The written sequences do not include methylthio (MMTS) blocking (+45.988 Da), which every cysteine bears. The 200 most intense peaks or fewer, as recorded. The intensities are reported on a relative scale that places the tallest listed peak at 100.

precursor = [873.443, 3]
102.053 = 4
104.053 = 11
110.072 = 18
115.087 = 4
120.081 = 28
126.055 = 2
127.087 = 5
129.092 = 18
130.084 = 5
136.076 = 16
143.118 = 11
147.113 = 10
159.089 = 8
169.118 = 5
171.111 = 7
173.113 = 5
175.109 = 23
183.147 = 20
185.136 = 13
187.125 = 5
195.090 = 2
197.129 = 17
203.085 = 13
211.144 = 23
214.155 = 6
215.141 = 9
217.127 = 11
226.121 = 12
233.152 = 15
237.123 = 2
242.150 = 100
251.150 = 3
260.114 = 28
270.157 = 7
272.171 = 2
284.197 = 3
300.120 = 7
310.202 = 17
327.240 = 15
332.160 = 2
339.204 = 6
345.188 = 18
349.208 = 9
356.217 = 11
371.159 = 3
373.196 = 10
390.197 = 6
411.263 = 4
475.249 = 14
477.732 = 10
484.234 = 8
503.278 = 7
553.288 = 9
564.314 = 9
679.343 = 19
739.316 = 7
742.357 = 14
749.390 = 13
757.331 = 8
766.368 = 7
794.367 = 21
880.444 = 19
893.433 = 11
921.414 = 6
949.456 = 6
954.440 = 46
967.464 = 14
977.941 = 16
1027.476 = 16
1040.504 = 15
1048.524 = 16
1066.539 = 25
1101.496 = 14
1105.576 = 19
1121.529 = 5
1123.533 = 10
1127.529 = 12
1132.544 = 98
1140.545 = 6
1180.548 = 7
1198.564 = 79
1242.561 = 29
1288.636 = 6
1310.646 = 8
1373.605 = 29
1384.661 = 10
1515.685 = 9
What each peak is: y1+ 147.113 | y3+ 349.208 | y3++ 175.109 | y6+ 742.357 | y8+ 954.440 | y8++ 477.732 | y9+ 1101.496 | y10+ 1198.564 | y12+ 1384.661 | y13+ 1515.685 | y18++ 977.941 | y19++ 1027.476 | y21++ 1132.544 | b3+ 242.150 | y1-NH3+ 130.084 | y10-H2O+ 1180.548 | y21-H2O++ 1123.533 | a3+ 214.155 | int GL-CO 143.118 | int GL 171.111 | int LP-CO 183.147 | int VP 197.129 | int LP 211.144 | int GLL 284.197 | int PLVT 411.263 | immonium E 102.053 | immonium M 104.053 | immonium H 110.072 | immonium F 120.081 | immonium Y 136.076
Potential peptides:
1. AGLLPLVTGSGHMSVPFPDTYETTK 0.99
Monoisotopic mass: 2617.3098 Da
Matched intensity: 51%
Bonds covered: 12 of 24
Taxon: Gallus gallus

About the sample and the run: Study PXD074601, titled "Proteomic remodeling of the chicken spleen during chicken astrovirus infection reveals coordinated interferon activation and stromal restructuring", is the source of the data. This one is from Gallus gallus. Sample details: strain: specific-pathogen-free White Leghorn; material: spleen; time: 4 days post-infection. Digestion protease: trypsin. MS instrument: Q Exactive.